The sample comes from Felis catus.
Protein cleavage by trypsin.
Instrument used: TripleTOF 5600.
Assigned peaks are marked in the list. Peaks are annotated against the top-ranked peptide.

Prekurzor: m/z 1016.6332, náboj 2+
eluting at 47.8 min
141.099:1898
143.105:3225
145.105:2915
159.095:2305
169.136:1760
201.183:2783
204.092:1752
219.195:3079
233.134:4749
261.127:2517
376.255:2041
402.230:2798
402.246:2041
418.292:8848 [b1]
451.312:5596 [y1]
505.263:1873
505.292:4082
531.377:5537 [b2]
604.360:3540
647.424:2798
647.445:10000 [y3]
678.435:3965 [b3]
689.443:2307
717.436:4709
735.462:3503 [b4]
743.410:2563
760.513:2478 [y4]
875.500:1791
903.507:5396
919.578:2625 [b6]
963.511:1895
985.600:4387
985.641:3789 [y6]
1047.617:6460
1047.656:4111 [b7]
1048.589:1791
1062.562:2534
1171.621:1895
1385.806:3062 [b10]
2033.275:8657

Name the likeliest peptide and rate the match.
* [iTRAQ8plex]-LLFGIAQPQLPVK[iTRAQ8plex] 99%